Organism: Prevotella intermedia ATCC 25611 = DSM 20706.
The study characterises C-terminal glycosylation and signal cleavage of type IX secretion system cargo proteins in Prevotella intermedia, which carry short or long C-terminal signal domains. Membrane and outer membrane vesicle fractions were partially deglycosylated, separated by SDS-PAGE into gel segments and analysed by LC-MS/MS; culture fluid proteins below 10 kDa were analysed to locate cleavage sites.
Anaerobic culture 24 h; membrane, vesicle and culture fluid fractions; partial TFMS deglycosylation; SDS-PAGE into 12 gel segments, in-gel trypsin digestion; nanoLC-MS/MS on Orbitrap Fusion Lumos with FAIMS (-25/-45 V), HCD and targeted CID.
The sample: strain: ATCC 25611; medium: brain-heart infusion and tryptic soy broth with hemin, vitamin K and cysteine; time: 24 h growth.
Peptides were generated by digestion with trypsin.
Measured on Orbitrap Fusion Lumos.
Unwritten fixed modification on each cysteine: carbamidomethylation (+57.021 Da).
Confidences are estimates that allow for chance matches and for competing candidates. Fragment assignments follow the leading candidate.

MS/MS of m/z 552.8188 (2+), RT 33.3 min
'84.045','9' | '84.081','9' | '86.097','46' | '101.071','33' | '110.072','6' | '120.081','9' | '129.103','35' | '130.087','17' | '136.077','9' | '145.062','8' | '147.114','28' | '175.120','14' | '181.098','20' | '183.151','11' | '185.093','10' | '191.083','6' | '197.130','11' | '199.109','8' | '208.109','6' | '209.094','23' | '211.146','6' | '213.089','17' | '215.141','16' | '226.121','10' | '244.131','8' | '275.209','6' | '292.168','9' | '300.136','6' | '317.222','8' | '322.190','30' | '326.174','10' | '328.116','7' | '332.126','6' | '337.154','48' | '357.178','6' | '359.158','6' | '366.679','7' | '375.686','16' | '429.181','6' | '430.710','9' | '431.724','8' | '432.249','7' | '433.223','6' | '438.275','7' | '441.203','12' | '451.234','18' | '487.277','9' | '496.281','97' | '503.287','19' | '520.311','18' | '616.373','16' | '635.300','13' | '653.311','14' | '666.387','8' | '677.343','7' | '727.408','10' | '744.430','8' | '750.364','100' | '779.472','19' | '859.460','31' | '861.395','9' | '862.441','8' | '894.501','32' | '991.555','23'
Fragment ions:
K-NH3 immonium	84.081
L/I immonium	86.097
y1-H2O+	129.103
y1-NH3+	130.087
Y immonium	136.077
y1+	147.114
a2+	183.151
b2+	211.146
y2+	275.209
b3+	326.174
y3+	438.275
internal-PDLD	441.203
y8-H2O++	487.277
y8++	496.281
y5+	666.387
y6+	779.472
y7+	894.501
y8+	991.555
Ranking: {"LPDLDIYKK": "99%"}
PTMs: none
Formula: C52H85N11O15
Theoretical neutral mass: 1103.6227 Da
Error: +0.3 ppm
Intensity explained: 36%
Bond coverage: 7 of 8
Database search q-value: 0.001
Observed mass: 1103.623 Da
Likely also present: SGVDQLADAVK (2+, m/z 551.79): b2+ 145.062, b3+ 244.131, y3+ 317.222, b4+ 359.158, y4+ 432.249, y5+ 503.287, y6+ 616.373, y7+ 744.430, y8+ 859.460